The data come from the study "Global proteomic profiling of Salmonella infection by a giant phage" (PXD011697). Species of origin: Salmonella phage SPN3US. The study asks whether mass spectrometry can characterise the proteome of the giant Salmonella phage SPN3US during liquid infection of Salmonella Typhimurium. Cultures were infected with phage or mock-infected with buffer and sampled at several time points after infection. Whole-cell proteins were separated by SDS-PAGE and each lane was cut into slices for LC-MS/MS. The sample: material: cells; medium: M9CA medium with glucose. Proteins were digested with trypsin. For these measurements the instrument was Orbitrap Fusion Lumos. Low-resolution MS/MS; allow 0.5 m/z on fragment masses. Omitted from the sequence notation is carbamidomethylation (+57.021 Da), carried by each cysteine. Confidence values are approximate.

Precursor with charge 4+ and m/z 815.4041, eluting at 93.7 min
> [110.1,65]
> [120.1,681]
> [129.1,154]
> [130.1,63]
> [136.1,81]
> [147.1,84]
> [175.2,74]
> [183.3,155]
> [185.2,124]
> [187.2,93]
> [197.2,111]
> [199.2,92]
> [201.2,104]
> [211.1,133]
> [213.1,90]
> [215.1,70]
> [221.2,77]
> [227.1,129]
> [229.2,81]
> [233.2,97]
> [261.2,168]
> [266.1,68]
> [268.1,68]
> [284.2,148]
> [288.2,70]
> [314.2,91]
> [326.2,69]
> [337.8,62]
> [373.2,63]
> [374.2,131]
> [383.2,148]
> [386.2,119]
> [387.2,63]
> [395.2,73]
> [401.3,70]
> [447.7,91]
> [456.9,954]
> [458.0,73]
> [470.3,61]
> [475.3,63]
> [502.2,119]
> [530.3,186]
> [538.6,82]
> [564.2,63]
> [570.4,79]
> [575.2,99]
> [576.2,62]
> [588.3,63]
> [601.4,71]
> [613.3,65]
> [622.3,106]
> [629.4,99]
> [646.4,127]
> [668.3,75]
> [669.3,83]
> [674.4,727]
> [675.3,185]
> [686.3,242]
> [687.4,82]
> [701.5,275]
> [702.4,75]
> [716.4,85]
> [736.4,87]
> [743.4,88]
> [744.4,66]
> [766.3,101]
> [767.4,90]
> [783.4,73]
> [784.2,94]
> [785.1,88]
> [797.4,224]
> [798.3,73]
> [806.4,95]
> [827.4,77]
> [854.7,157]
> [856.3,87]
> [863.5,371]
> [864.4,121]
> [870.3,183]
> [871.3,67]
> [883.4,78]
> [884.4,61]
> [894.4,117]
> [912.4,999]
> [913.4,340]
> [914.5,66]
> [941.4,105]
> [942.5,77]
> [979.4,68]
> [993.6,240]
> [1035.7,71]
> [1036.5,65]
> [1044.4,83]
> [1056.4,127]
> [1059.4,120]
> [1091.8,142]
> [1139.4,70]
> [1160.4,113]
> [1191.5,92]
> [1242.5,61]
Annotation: 147.1 is y1 +K; 284.2 is y2 +H; 629.4 is y5 +SEE; 686.3 is y6 +G; 912.4 is y8 +PE; 456.9 is y8^2; 1059.4 is y9 +F; 530.3 is y9^2; 1160.4 is y10 +T; 314.2 is b2 +[Acetyl]-DR; 575.2 is b4 +FN; 288.2 is b4^2; 674.4 is b5 +V; 337.8 is b5^2; 386.2 is b6^2 +P; 870.3 is b7 +V; 941.4 is b8 +A; 1056.4 is b9 +D; 1242.5 is b11 +AD; 538.6 is b14^3 +LEK; 863.5 is b15^2 +L; 993.6 is b17^2 +PY; 129.1 is y1-18; 266.1 is y2-18; 395.2 is y3-18; 668.3 is y6-18; 894.4 is y8-18; 797.4 is y7-18 or y21^3; 110.1 is immonium H; 120.1 is immonium F; 136.1 is immonium Y; 675.3 is b5 M+1; 687.4 is y6 M+1; 871.3 is b7 M+1; 913.4 is y8 M+1; 942.5 is b8 M+1
Sequences that fit: {"[Acetyl]-DRFNVPVADADLEKLPYITFPEGSEEHK": "more likely than not, 80%", "anything else": "less likely, 20%"}